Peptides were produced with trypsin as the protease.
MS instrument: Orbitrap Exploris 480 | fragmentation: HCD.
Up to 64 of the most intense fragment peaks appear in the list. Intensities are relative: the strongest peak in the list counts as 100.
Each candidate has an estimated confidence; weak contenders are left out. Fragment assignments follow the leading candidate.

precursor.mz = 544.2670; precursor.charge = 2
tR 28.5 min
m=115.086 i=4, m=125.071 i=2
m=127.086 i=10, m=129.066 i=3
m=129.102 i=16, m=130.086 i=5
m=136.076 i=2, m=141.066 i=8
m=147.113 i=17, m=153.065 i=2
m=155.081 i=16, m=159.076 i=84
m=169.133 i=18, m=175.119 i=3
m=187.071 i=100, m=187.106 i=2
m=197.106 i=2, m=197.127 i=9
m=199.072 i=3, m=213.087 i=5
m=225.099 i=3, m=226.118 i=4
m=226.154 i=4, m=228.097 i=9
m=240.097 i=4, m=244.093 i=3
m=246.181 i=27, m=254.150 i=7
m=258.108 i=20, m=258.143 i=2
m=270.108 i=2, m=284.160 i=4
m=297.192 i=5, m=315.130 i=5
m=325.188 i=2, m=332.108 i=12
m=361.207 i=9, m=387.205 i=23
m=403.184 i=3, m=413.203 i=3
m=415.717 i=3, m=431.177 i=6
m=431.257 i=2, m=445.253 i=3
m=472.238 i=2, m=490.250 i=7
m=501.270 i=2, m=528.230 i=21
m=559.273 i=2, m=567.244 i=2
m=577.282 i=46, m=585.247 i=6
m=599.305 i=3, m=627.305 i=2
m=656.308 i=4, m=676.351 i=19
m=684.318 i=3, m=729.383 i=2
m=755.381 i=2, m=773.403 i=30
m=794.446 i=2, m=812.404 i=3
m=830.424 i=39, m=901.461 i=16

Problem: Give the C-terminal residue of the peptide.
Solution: Lysine, i.e. K.

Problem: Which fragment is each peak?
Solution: 187.071 b(2)+, 159.076 a(2)+, 577.282 y(5)+, 830.424 y(8)+, 773.403 y(7)+, 246.181 y(2)+, 387.205 y(7)++, 528.230 int(PVSED), 258.108 b(3)+, 676.351 y(6)+, 169.133 int(PV-CO), 147.113 y(1)+, 901.461 y(9)+, 129.102 y(1)-H2O+, 155.081 int(GP), 332.108 int(SED), 127.086 int(GP-CO), 197.127 int(PV), 361.207 y(3)+, 490.250 y(4)+, 254.150 int(GPV), 431.177 int(VSED), 315.130 b(4)+, 130.086 y(1)-NH3+, 240.097 b(3)-H2O+, 284.160 int(PVS), 226.118 int(AGP), 129.066 int(AG), 413.203 int(PVSE), 415.717 y(8)++, 325.188 int(AGPV), 187.106 int(VS), 472.238 y(4)-H2O+, 559.273 y(5)-H2O+

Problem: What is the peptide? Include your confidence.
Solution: DAAGPVSEDVK - very high

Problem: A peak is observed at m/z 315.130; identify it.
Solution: Ion b(4)+ is the peak at m/z 315.130: the first 4 residues (DAAG), charge 1+.